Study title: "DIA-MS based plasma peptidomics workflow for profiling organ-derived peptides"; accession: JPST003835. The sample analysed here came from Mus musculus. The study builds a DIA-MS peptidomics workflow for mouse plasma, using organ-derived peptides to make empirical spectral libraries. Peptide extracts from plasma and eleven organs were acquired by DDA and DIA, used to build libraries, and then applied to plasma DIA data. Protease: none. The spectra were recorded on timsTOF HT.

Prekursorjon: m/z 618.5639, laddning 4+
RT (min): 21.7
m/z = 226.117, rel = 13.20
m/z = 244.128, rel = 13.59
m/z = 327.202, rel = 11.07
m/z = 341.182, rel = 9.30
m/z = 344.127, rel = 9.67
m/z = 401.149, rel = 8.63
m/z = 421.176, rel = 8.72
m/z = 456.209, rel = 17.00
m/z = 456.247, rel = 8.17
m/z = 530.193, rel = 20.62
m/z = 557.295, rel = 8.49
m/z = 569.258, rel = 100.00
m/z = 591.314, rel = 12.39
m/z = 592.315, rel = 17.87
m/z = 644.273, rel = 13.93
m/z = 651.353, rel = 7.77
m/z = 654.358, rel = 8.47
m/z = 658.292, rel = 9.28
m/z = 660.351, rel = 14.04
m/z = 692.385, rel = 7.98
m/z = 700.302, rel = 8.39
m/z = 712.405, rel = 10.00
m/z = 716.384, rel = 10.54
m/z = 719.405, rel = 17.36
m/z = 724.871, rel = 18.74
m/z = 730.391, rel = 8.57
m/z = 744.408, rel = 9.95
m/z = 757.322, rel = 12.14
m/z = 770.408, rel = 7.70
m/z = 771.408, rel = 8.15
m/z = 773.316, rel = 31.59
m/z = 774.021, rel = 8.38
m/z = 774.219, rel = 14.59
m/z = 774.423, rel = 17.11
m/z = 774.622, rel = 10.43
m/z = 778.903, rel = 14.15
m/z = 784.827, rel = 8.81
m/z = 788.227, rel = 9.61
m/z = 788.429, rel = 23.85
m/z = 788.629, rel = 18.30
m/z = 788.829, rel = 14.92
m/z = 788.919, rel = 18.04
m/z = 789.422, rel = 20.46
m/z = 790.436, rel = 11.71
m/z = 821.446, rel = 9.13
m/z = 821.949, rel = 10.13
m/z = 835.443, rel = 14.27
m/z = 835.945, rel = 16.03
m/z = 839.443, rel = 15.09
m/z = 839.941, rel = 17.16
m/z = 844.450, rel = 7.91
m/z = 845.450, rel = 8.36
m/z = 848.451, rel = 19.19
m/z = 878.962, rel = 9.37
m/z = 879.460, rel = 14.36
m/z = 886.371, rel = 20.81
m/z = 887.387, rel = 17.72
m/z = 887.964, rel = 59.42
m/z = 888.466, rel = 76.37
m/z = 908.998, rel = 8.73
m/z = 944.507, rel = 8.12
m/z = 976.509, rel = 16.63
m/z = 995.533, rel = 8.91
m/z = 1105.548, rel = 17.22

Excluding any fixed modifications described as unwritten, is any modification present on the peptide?
Yes. Reportable: cyclisation to pyroglutamate on the N-terminus.

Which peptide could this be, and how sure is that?
[Gln->pyro-Glu]-QEKNTLPTKETIEQEKRSEIS (90%)

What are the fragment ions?
888.466 [y15^2+i] | 887.964 [y15^2] | 789.422 [b20^3] | 848.451 [y7] | 724.871 [y12^2] | 788.919 [y13^2] | 592.315 [y15^3] | 719.405 [y6] | 1105.548 [y9] | 839.941 [y14^2+i] | 976.509 [y8] | 839.443 [y14^2] | 879.460 [y15-NH3^2] | 660.351 [y11^2] | 591.314 [y5] | 327.202 [internal PTK] | 744.408 [y19^3] | 878.962 [y15-H2O^2] | 341.182 [a3] | 557.295 [internal PTKET] | 456.247 [b12^3] | 944.507 [y16^2] | 651.353 [y11-H2O^2]

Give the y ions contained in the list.
y5, y6, y7, y8, y9, y11, y12, y13, y14, y15, y16 and y19.

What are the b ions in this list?
b12 and b20.

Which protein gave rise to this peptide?
Thymosin beta-10 (Tmsb10, Q6ZWY8), residues 24 to 44.